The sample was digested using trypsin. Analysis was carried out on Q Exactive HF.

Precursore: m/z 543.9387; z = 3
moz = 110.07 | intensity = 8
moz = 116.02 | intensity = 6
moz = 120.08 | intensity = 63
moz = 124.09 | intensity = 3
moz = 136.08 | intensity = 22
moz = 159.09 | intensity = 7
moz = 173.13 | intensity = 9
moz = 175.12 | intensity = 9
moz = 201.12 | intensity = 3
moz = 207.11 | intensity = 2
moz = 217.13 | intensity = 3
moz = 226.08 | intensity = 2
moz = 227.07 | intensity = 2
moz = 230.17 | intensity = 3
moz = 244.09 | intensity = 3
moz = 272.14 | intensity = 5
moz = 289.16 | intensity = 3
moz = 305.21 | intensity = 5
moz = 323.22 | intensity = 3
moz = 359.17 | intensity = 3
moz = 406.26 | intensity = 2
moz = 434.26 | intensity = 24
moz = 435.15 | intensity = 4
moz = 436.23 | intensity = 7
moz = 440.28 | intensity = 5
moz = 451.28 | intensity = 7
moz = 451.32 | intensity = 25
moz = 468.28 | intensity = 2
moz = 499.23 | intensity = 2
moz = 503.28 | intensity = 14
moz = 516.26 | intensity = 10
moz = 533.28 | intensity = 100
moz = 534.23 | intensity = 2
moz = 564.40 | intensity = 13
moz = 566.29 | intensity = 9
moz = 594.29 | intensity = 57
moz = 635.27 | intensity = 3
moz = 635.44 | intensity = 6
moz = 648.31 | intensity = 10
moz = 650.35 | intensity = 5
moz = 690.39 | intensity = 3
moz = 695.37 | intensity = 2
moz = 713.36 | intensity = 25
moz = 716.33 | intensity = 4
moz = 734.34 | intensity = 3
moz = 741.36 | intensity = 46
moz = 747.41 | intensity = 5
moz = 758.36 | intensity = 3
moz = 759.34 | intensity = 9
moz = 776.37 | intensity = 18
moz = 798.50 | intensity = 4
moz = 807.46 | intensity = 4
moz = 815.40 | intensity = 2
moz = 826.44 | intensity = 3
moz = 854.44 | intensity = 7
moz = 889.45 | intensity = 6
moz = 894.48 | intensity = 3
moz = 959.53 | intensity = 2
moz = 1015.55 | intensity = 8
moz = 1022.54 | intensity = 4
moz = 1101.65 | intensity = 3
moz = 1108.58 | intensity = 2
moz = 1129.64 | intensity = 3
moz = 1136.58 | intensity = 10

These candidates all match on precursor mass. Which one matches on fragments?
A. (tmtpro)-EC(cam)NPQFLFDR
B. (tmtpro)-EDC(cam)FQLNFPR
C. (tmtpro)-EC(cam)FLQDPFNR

Candidate C: (tmtpro)-EC(cam)FLQDPFNR. In terms of matched b and y ions, the counts are 3 for A, 3 for B and 11 for C.

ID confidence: high, 99%
Explained peaks: 120.08 imm F | 175.12 y1 | 244.09 int. QD | 272.14 y2-NH3 | 289.16 y2 | 305.21 whole tag | 359.17 int. PFN | 406.26 a1 | 434.26 b1 | 436.23 y3 | 516.26 y4-NH3 | 533.28 y4 | 566.29 a2 | 594.29 b2 | 648.31 y5 | 713.36 a3 | 741.36 b3 | 758.36 y6-H2O | 759.34 y6-NH3 | 776.37 y6 | 826.44 a4 | 854.44 b4 | 889.45 y7